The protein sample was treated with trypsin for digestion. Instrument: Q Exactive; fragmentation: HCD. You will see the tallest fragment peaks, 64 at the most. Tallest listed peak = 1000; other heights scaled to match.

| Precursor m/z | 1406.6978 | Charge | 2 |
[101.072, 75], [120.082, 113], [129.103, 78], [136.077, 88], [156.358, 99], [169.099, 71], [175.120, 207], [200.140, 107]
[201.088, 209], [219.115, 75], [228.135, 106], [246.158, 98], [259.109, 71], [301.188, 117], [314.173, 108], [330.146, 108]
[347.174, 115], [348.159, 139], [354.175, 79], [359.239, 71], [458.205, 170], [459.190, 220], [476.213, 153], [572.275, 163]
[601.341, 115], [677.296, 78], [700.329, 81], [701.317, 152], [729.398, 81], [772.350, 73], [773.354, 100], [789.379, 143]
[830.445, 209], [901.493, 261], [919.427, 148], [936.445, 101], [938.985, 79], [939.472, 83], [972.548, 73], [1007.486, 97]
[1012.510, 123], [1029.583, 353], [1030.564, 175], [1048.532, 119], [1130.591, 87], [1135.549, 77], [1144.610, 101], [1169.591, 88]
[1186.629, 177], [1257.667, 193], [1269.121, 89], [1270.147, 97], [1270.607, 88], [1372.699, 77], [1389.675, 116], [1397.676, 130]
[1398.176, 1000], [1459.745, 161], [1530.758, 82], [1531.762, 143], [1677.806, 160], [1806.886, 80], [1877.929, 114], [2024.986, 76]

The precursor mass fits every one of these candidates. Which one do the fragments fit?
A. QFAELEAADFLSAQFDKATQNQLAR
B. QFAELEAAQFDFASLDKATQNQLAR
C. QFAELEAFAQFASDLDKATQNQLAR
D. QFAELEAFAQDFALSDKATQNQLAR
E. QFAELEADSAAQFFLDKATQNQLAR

It's C: QFAELEAFAQFASDLDKATQNQLAR.

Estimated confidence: 0.99
Explained peaks: 175.12 y1 +R, 246.16 y2 +A, 359.24 y3 +L, 601.34 y5 +NQ, 729.40 y6 +Q, 830.45 y7 +T, 901.49 y8 +A, 1029.58 y9 +K, 1144.61 y10 +D, 1257.67 y11 +L, 1372.70 y12 +D, 1459.75 y13 +S, 1530.76 y14 +A, 938.99 y17^2 +AQF, 1012.51 y18^2 +F, 1269.12 y23^2, 347.17 b3 +QFA, 476.21 b4 +E, 789.38 b7 +LEA, 936.45 b8 +F, 1007.49 b9 +A, 1135.55 b10 +Q, 259.11 b2-NH3, 330.15 b3-NH3, 458.21 b4-H2O, 459.19 b4-NH3, 572.28 b5-NH3, 700.33 b6-H2O, 701.32 b6-NH3, 772.35 b7-NH3, 919.43 b8-NH3, 101.07 a1, 1397.68 precursor-H2O^2, 1398.18 precursor-NH3^2, 200.14 KA internal, 201.09 AE internal, 219.12 FA internal, 301.19 KAT internal, 314.17 AEL internal, 120.08 F immonium, 1531.76 y14 13C